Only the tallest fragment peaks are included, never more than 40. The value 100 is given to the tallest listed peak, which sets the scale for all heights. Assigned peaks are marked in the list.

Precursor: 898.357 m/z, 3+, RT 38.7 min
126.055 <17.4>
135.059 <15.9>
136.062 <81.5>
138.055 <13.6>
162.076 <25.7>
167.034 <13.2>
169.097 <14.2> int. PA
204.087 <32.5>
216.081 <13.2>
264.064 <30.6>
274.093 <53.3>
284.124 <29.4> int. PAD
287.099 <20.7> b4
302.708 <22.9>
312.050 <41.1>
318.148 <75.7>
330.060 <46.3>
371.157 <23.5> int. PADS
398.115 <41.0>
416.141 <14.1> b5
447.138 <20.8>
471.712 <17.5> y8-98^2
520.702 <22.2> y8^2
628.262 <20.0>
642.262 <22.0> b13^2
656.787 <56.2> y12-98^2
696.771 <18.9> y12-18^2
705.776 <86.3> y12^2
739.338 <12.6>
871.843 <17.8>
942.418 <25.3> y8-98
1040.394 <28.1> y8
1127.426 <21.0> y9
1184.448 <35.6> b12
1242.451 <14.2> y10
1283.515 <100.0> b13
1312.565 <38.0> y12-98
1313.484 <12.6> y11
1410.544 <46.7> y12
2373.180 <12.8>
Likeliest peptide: GGGDEESGEHTQVPADSPDS[Phospho]QEEQK (highly likely, 90%)
Modifications: phosphorylation on S20; Bond coverage: 8 of 24; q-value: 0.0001; Taxon: Homo sapiens

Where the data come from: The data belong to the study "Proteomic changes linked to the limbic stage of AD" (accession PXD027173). Species of origin: Homo sapiens. Sample details: material: brain tissue, hippocampal formation; clinical group: Alzheimer's disease (Braak stage III-IV); extract: Fe(III)-IMAC phosphopeptide enrichment. Digestion protease: trypsin. Recorded with HCD fragmentation (instrument: Q Exactive HF).